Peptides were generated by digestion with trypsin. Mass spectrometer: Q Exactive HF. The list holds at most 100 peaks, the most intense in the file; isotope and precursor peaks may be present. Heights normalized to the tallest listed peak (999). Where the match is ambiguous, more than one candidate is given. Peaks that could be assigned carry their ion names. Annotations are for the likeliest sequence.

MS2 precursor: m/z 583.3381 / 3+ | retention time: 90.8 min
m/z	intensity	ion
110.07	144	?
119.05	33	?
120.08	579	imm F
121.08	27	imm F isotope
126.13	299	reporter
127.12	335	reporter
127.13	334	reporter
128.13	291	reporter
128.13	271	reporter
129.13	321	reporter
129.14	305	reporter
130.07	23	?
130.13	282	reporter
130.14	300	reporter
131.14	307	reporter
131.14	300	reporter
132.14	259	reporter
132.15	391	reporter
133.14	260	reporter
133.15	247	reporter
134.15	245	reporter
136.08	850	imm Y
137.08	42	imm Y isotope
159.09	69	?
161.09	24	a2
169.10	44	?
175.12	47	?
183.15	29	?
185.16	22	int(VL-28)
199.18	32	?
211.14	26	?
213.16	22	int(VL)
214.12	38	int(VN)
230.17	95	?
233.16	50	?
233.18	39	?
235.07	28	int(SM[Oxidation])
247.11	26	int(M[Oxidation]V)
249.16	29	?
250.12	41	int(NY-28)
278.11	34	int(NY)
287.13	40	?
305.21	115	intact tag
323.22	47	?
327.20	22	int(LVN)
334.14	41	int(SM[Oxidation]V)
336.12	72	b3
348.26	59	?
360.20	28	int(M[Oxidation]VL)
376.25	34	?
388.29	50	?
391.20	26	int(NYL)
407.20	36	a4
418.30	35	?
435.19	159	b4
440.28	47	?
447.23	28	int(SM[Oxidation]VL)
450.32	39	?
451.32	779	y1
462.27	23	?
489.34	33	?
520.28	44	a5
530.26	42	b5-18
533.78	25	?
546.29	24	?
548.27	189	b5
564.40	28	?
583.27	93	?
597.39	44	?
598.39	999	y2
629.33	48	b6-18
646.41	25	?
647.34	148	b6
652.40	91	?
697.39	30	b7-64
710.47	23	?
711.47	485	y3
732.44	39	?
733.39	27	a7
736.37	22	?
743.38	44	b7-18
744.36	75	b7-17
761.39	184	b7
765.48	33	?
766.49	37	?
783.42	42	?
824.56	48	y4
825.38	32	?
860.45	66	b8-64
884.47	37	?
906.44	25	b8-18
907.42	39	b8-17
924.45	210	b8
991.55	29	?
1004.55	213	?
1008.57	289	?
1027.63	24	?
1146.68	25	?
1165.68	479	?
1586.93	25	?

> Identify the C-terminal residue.
K, that is, lysine.

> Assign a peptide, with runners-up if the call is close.
TSM[Oxidation]VLVNYLLFK[TMTpro]
Posterior probability: 99%
Alternatives: none close

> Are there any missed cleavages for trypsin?
None were missed.

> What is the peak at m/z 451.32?
That's y1 at m/z 451.32, in other words the last residue (K), charge 1+.